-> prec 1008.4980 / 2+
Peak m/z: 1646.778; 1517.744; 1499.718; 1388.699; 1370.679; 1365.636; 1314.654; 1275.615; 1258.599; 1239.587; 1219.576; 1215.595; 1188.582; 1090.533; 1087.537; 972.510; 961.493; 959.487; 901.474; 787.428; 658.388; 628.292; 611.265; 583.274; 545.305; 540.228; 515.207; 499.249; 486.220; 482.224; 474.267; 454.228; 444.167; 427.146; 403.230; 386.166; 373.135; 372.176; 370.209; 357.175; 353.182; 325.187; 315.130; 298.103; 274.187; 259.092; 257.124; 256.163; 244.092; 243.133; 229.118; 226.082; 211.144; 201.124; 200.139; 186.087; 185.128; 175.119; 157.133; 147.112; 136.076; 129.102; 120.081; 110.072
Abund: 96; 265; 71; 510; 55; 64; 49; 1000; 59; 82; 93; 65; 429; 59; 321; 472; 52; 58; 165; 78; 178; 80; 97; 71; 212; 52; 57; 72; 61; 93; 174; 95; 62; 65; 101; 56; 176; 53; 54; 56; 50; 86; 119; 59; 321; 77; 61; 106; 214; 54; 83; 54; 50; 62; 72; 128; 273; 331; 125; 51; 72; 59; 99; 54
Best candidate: LAANEELSTDANELAAEVR - high
Mods: none
Chemical formula: C83H138N24O34
Explained intensity: 81%
Matched peaks:
157.133 → a2
175.119 → y1
185.128 → b2
186.087 → int(AN)
201.124 → int(LS)
226.082 → int(NE-H2O)
229.118 → int(EV)
243.133 → int(EL)
244.092 → int(NE)
256.163 → b3
257.124 → int(AAN)
259.092 → int(EE)
274.187 → y2
315.130 → int(ANE)
353.182 → b4-NH3
357.175 → int(NEL)
370.209 → b4
372.176 → int(EEL)
373.135 → int(NEE)
386.166 → int(AANE)
403.230 → y3
474.267 → y4
482.224 → b5-NH3
486.220 → int(NEEL)
499.249 → b5
545.305 → y5
611.265 → b6-NH3
628.292 → b6
658.388 → y6
787.428 → y7
901.474 → y8
972.510 → y9
1087.537 → y10
1188.582 → y11
1258.599 → y12-NH3
1275.615 → y12
1370.679 → y13-H2O
1388.699 → y13
1517.744 → y14
1646.778 → y15

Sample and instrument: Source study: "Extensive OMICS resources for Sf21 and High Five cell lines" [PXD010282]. Organisms in this study: Spodoptera frugiperda and Trichoplusia ni. Cleaved with trypsin. The peak lists were processed by MaxQuant, which moves fragments of known charge to their 1+ m/z.